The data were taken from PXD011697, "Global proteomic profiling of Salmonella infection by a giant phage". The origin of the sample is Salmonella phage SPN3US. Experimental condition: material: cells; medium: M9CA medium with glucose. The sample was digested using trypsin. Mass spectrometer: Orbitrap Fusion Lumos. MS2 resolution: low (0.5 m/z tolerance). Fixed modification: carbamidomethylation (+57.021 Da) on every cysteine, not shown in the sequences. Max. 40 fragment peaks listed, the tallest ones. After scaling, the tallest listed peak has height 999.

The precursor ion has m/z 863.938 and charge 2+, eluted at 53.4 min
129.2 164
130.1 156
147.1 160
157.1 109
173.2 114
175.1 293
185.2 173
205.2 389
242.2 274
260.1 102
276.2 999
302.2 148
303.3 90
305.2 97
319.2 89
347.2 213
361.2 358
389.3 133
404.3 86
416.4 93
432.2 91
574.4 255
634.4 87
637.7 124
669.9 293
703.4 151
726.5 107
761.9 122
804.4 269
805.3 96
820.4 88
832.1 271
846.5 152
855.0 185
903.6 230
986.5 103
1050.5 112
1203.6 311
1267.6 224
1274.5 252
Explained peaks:
y1-H2O 157.1
y1 175.1
b2 205.2
b3 276.2
y2 303.3
a4 361.2
b4 389.3
y3 416.4
a5 432.2
y5 574.4
y11^2 634.4
y12^2 669.9
y6 703.4
y13^2 726.5
y14^2 761.9
y7 804.4
y7 iso1 805.3
prec-H2O^2 855.0
y8 903.6
y9 1050.5
y11 1267.6
Call: FGAIAGCM(ox)VTEGTIKR [0.99]
Modifications: oxidation on M8; Formula: C73H123N21O23S2; Intensity explained: 60%; Cleavages seen: 12 of 15; Order taken from the database: F1-G2, G6-C7, G12-T13